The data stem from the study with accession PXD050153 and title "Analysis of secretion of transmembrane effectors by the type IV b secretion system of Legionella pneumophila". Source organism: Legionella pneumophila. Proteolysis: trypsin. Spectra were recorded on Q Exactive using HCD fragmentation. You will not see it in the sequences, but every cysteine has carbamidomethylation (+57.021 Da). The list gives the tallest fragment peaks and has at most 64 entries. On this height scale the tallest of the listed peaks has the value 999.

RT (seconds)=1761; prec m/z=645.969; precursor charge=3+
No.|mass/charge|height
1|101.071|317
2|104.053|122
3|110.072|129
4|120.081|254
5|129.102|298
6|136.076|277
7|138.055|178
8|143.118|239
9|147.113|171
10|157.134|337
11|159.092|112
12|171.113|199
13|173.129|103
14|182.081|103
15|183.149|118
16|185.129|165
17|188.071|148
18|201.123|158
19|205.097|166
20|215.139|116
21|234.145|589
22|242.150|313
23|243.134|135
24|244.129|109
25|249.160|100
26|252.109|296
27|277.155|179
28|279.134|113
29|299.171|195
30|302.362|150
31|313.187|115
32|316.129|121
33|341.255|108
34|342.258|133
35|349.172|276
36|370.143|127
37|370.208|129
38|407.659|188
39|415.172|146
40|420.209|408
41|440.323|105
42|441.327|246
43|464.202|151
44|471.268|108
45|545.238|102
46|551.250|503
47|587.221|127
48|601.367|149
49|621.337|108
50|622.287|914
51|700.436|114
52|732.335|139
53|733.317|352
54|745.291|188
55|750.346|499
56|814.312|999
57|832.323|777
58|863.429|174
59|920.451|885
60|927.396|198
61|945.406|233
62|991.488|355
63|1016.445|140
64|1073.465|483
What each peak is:
y1 +K: 147.113
y2 +S: 234.145
y3 +D: 349.172
y4 +A: 420.209
y5 +M: 551.250
y6 +A: 622.287
y7 +Q: 750.346
y8 +L: 863.429
y9 +G: 920.451
y10 +A: 991.488
b2 +NH: 252.109
b3 +Y: 415.172
b5 +GD: 587.221
b7 +TG: 745.291
b8 +S: 832.323
b9 +L: 945.406
b10 +A: 1016.445
b11 +G: 1073.465
y1-H2O: 129.102
y7-H2O: 732.335
y7-NH3: 733.317
b8-H2O: 814.312
b8-H2O²⁺: 407.659
b9-H2O: 927.396
b9-H2O²⁺: 464.202
int GL-CO: 143.118
int LA-CO: 157.134
int GL: 171.113
int SL-CO: 173.129
int LA: 185.129
int SL: 201.123
int LQ: 242.150
int GLQ: 299.171
int LQA: 313.187
int AGLQ: 370.208
immonium Q: 101.071
immonium M: 104.053
immonium H: 110.072
immonium Y: 136.076
Ranked matches: {"NHYGDTGSLAGLQAMADSK": 0.99}
Mods: none; Chemical formula: C80H126N24O30S; From protein: DotC (dotC, A0A128XJK1); Residues the ladder does not order: N1-H2, G4-D5, T6-G7